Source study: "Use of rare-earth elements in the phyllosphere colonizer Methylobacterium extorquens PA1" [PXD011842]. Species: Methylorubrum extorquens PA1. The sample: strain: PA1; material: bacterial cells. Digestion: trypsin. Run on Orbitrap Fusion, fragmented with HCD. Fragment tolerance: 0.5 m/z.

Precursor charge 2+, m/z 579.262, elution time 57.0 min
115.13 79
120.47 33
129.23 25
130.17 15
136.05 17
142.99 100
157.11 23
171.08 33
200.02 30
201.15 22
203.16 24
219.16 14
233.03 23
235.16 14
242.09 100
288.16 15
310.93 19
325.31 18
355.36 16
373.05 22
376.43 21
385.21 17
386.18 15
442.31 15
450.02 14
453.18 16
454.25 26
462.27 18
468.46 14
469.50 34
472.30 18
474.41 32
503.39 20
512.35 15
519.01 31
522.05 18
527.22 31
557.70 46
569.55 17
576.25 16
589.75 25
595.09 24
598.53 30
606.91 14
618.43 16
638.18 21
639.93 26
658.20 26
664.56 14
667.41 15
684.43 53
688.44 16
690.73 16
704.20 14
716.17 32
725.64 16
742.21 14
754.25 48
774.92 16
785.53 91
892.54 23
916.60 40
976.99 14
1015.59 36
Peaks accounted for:
115.13 a1
129.23 y1-H2O
136.05 imm(Y)
142.99 b1
242.09 b2
355.36 b3-H2O
474.41 b4
512.35 y4
569.55 y5
667.41 y6-NH3
684.43 y6
785.53 y7
916.60 y8
1015.59 y9
Peptide call: (+43.01)-VVMTDGSDYK [90%]
PTMs: carbamylation on the N-terminus; Calculated mass: 1156.5070 Da; Share of listed intensity explained: 37%; Protein match: 50S ribosomal protein L31 (rpmE, A0A1S1P7M3); Protein's organism: Methylorubrum extorquens; Order taken from the database: S7-K10